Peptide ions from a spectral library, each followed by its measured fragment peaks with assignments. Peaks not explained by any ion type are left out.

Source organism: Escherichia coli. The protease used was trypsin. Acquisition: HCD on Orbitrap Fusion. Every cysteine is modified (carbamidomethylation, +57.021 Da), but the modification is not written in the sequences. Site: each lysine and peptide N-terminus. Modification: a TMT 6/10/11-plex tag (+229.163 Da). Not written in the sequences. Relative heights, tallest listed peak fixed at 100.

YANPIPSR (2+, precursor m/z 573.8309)
(112.087,3) "imm R-17", (158.092,6) "y1-17"
(175.119,39) "y1", (185.092,4) "int(PS)"
(245.124,6) "y2-17", (341.193,3) "y3-18"
(342.177,36) "y3-17", (359.204,21) "y3"
(365.245,14) "a1", (393.240,21) "b1"
(436.282,5) "a2", (464.277,20) "b2"
(550.325,7) "a3", (552.315,3) "y5-17"
(564.826,21) "p-18^2", (565.319,9) "p-17^2"
(569.341,22) "y5", (578.319,100) "b3"
(666.357,6) "y6-17", (675.372,18) "b4"
(683.383,10) "y6", (754.420,24) "y7"
(760.461,16) "a5", (771.426,5) "b5-17"
(788.454,35) "b5", (944.543,3) "a7"
(972.541,5) "b7"
Confidence in the match: 0.99

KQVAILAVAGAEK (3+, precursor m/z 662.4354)
(358.252,12) "b2^2", (376.281,29) "y1"
(407.787,31) "b3^2", (443.305,100) "b4^2"
(499.847,90) "b5^2", (505.324,14) "y2"
(556.389,94) "b6^2", (576.361,12) "y3"
(587.440,4) "b1", (591.908,95) "b7^2"
(592.409,98) "b7^2 isotope", (633.382,59) "y4"
(641.442,20) "b8^2", (676.960,5) "b9^2"
(704.419,53) "y5", (803.488,22) "y6"
(814.567,6) "b3", (874.525,27) "y7"
(885.605,8) "b4", (987.609,11) "y8"
(998.688,8) "b5", (1111.771,4) "b6"
(1182.809,6) "b7"
Confidence in the match: 0.99

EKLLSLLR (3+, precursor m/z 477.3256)
(158.092,13) "y1-17", (175.118,69) "y1"
(271.176,11) "y2-17", (331.224,9) "a1"
(358.744,16) "b2^2", (359.218,12) "b1"
(401.289,16) "y3", (415.287,20) "b3^2"
(471.320,5) "p-18^3", (471.655,9) "p-17^3"
(471.828,33) "b4^2", (488.318,11) "y4"
(506.339,30) "b5-18^2", (515.344,100) "b5^2"
(536.378,18) "y7^2", (562.882,6) "b6-18^2"
(571.886,54) "b6^2", (628.429,10) "b7^2"
(1029.681,7) "b5"
Confidence in the match: 0.99

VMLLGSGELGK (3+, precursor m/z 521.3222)
(273.698,3) "y3^2", (301.249,3) "a1"
(329.245,8) "b1", (376.281,16) "y1"
(433.303,100) "y2", (460.285,28) "b2"
(545.376,4) "a3", (546.387,30) "y3"
(573.369,50) "b3", (675.430,4) "y4"
(686.452,25) "b4", (732.449,5) "y5"
(743.474,20) "b5", (830.507,9) "b6"
(869.517,4) "b7-18", (876.510,3) "y7"
(887.526,11) "b7", (1016.569,19) "b8"
Confidence in the match: 0.99